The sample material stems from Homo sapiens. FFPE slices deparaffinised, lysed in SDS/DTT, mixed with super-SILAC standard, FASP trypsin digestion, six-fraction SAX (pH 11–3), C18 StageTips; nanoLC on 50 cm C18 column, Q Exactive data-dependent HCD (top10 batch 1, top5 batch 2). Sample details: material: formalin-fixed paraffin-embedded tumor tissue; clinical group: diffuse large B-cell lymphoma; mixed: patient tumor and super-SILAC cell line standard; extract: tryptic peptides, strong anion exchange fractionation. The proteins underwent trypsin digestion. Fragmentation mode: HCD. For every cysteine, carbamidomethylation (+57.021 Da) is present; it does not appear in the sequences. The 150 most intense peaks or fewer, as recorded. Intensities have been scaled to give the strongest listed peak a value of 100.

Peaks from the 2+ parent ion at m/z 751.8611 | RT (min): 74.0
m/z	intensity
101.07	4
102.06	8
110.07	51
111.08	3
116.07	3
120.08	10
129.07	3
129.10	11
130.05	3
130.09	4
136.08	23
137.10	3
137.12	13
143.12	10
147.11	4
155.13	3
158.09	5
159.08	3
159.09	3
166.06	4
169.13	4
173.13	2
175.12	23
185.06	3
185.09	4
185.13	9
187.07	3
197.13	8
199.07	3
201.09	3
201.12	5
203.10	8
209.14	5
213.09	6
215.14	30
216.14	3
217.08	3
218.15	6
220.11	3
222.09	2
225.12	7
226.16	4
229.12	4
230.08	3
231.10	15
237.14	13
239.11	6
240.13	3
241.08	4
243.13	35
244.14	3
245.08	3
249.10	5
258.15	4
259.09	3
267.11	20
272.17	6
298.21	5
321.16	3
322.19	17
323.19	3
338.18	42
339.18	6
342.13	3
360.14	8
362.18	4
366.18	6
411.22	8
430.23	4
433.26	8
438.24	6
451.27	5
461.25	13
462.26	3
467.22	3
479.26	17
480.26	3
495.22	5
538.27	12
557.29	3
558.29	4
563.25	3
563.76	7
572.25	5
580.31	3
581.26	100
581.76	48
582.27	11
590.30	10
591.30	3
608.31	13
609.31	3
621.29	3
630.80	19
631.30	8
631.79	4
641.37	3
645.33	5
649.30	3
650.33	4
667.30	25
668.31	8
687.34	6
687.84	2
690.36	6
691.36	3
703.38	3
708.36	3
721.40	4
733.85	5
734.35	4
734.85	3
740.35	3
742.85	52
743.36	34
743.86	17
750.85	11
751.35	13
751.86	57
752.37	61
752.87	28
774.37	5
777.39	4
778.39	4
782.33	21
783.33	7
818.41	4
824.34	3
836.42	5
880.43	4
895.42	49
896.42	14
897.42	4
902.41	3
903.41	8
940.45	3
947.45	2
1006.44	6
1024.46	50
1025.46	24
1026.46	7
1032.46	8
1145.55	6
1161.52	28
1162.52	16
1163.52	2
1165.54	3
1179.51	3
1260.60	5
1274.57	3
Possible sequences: {"Q(deam)LVHELDEAEYR": "secure, 99%"}
PTMs: deamidation on Q1 | Elemental formula: C65H99N17O24 | Precursor error: +1.8 ppm | Cleavages seen: 11 of 11 | From protein: Proteasome activator complex subunit 1 (PSME1, Q06323) | Position in protein: 199-210 | Stretches of unproven order: none
Annotated peaks: 102.06 [a1], 110.07 [imm H], 111.08 [imm H M+1], 136.08 [imm Y], 158.09 [y1-NH3], 175.12 [y1], 201.09 [int EA], 201.12 [int LD-CO], 209.14 [int VH-CO], 215.14 [a2], 216.14 [a2 M+1], 217.08 [int DE-CO], 225.12 [b2-H2O], 229.12 [int LD], 237.14 [int VH], 239.11 [int HE-CO], 243.13 [b2], 244.14 [b2 M+1], 245.08 [int DE], 249.10 [int HE-H2O], 267.11 [int HE], 321.16 [y2-NH3], 338.18 [y2], 339.18 [y2 M+1], 366.18 [int VHE], 451.27 [a4], 461.25 [b4-H2O], 462.26 [b4-H2O M+1], 467.22 [y3], 479.26 [b4], 480.26 [b4 M+1], 495.22 [int HELD], 538.27 [y4], 580.31 [a5], 581.26 [y9++], 581.76 [y9++ M+1], 582.27 [y9++ M+2], 590.30 [b5-H2O], 591.30 [b5-H2O M+1], 608.31 [b5], 609.31 [b5 M+1], 630.80 [y10++], 631.30 [y10++ M+1], 649.30 [y5-H2O], 667.30 [y5], 668.31 [y5 M+1], 687.34 [y11++], 687.84 [y11++ M+1], 703.38 [b6-H2O], 742.85 [parent-H2O++], 743.36 [parent-H2O++ M+1], 743.86 [parent-H2O++ M+2], 751.86 [parent++], 752.37 [parent++ M+1], 752.87 [parent++ M+2], 782.33 [y6], 783.33 [y6 M+1], 818.41 [b7-H2O], 836.42 [b7], 895.42 [y7], 896.42 [y7 M+1], 897.42 [y7 M+2], 947.45 [b8-H2O], 1006.44 [y8-H2O], 1024.46 [y8], 1025.46 [y8 M+1], 1026.46 [y8 M+2], 1161.52 [y9], 1162.52 [y9 M+1], 1163.52 [y9 M+2], 1165.54 [b10], 1260.60 [y10]